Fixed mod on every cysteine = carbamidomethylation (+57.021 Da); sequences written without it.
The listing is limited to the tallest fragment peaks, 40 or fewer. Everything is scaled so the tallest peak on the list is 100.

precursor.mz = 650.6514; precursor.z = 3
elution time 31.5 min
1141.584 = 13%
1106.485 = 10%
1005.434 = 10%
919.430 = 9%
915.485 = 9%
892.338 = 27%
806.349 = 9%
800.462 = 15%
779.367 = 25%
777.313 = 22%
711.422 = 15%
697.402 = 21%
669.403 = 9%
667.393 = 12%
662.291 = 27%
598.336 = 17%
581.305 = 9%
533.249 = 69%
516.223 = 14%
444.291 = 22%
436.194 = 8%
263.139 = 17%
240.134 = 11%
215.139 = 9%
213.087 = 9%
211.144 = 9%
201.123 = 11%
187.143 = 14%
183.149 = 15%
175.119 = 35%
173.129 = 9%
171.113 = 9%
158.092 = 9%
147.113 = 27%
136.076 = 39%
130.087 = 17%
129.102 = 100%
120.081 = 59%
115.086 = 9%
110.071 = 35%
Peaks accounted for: 120.08 imm(F), 158.09 y1-NH3, 171.11 int VA, 175.12 y1, 187.14 int TL-CO, 211.14 b2-NH3, 215.14 int TL, 436.19 y3, 516.22 y4-NH3, 533.25 y4, 581.31 b6-NH3, 598.34 b6, 662.29 y5, 669.40 a7, 697.40 b7, 777.31 y6, 892.34 y7, 1005.43 y8, 1106.49 y9
Assignment: KVANGQVFTLDDEPCTR [0.99]
Monoisotopic mass: 1948.9313 Da; Bond coverage: 10 of 16; Precursor neutral mass: 1948.932 Da; Residues the ladder does not order: K1-Q6, C15-T16
Likely also present: TPREVKPPEDLQDLGVR [z=3] - 444.29 y4, 800.46 y7, 915.49 y8, 1141.58 y10

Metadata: Experimental condition: run type: standard. MS2 fragmentation method: HCD. The sample consists of synthetic peptides.